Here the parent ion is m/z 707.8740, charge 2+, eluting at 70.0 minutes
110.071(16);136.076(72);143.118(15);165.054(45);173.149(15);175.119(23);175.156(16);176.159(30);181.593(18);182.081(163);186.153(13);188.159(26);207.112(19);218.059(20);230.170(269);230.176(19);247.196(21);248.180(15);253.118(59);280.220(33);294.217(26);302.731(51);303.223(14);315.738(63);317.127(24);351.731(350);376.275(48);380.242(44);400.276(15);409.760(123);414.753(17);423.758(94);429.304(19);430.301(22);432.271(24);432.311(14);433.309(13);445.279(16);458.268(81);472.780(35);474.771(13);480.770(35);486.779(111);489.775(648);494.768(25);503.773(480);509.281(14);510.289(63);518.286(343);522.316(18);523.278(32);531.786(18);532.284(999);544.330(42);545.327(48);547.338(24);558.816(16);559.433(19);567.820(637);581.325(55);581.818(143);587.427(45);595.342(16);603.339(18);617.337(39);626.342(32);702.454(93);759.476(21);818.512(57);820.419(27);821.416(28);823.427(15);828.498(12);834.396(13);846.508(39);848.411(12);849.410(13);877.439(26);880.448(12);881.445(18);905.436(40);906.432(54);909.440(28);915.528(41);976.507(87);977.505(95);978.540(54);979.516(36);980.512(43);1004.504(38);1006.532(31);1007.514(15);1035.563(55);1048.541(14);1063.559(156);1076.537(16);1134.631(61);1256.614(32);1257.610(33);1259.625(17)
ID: (+229.16)-K(+229.16)DGSC(+57.02)GVAY (high, 99%)
Precursor error: +0.5 ppm
Intensity explained: 41%
Cleavages seen: 8 of 8
Protein: Filamin A, alpha (FLNA, A0A0B8RSX6)
Location: 2281-2289
Observed mass: 1413.733 Da
Cleavage: one end was not made by the enzyme
Labelled peaks: 136.076 = imm. Y, 182.081 = y(1), 230.170 = tag ion, 253.118 = y(2), 317.127 = internal C(+57.02)GV, 414.753 = b(4)-H2O 2+, 423.758 = b(4) 2+, 494.768 = b(5)-H2O 2+, 503.773 = b(5) 2+, 523.278 = b(6)-H2O 2+, 532.284 = b(6) 2+, 559.433 = a(1), 581.818 = b(7) 2+, 587.427 = b(1), 617.337 = b(8) 2+, 702.454 = b(2), 759.476 = b(3), 818.512 = a(4), 828.498 = b(4)-H2O, 846.508 = b(4), 978.540 = a(5), 1006.532 = b(5), 1035.563 = a(6), 1063.559 = b(6)

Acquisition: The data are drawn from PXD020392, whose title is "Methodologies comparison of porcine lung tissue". Sample: Sus scrofa domesticus. Experimental condition: material: lung tissue; tmt mix: control and hydrogen sulfide inhalation lung samples; fraction: fraction 4. The proteins were cleaved with trypsin. These are HCD spectra acquired on Orbitrap Fusion Lumos.